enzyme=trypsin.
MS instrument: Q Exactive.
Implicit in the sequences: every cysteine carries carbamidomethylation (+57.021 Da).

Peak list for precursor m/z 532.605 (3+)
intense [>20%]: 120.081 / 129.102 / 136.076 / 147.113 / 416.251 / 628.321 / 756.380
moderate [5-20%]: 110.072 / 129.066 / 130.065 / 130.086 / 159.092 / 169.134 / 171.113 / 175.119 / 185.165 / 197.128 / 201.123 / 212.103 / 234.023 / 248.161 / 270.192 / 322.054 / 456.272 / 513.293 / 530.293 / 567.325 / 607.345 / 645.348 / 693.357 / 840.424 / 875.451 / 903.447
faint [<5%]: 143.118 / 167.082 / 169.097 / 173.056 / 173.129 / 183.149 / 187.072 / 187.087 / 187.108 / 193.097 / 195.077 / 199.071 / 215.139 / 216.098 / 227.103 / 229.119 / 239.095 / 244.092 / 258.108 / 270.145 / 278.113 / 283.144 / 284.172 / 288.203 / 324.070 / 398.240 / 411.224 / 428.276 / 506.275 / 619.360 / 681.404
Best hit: RLWGDQFYNPATK
Match probability: 99%
Formula: C74H106N20O20; Order taken from the database: R1-L2, P10-A11
Annotated peaks: imm. F 120.081 | y1-H2O 129.102 | y1-NH3 130.086 | imm. Y 136.076 | y1 147.113 | imm. W 159.092 | int. PA 169.097 | int. GD 173.056 | int. NP 212.103 | int. DQ-CO 216.098 | int. DQ 244.092 | y2 248.161 | int. PAT 270.145 | b2 270.192 | int. YN 278.113 | y4-H2O 398.240 | y4 416.251 | a3 428.276 | b3 456.272 | b4 513.293 | y5 530.293 | b5 628.321 | y6 693.357 | b6 756.380 | y7 840.424 | a7 875.451 | b7 903.447